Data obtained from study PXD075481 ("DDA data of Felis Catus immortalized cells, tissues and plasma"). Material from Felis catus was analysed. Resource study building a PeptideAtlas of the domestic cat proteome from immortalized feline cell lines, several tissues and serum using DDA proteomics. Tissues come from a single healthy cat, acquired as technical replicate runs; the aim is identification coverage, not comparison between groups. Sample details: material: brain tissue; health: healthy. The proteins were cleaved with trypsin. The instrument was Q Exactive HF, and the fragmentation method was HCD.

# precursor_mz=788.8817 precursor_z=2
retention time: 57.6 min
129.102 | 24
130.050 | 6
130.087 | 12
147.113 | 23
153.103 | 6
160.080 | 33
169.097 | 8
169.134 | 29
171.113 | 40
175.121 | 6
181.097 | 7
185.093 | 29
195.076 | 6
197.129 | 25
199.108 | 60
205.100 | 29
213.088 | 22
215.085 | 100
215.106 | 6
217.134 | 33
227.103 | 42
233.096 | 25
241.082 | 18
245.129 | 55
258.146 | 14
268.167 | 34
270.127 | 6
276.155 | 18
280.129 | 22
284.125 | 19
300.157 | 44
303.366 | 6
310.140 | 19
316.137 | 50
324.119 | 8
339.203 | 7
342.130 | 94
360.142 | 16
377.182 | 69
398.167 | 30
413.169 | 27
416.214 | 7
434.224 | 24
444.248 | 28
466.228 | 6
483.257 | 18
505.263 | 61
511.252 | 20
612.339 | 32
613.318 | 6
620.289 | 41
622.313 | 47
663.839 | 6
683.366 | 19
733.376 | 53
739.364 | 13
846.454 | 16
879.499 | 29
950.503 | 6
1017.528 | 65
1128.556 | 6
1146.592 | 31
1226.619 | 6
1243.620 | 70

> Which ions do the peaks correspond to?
{"147.113": "y1 +K", "276.155": "y2 +E", "434.224": "y4 +GT", "505.263": "y5 +A", "620.289": "y6 +D", "733.376": "y7 +L", "846.454": "y8 +I", "1017.528": "y10 +GN", "1243.620": "y12 +PE", "622.313": "y12^2+", "233.096": "b2 +MT", "129.102": "y1-H2O", "130.087": "y1-NH3", "258.146": "y2-H2O", "416.214": "y4-H2O", "1128.556": "y11-H2O", "215.085": "b2-H2O", "316.137": "b3-H2O", "205.100": "a2", "284.125": "int(PEG)", "300.157": "int(TTP)", "398.167": "int(PEGN)", "511.252": "int(PEGNI)"}

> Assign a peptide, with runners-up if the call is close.
MTTPEGNILDAGTEK (0.99)

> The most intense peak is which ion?
m/z 215.085 is labelled b2-H2O, which refers to the first 2 residues (MT), charge 1+ after loss of water.